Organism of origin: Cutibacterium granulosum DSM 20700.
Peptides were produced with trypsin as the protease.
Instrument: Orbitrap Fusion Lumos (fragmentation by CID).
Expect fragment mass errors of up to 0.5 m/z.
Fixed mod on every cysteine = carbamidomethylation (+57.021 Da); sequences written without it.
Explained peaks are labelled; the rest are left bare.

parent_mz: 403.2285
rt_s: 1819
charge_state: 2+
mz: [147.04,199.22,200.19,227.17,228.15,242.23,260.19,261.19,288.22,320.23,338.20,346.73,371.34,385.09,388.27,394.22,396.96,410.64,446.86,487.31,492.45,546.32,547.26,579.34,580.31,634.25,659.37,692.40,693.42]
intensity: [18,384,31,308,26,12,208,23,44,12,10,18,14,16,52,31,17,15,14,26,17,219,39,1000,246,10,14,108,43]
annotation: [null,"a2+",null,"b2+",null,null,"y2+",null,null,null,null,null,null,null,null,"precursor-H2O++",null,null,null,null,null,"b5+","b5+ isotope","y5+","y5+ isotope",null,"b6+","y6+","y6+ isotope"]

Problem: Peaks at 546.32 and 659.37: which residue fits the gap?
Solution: The step is 113.05; leucine or isoleucine (L/I) has residue mass 113.08 and matches it.

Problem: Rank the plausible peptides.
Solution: ILGM(+15.99)DIK
Probability: 0.98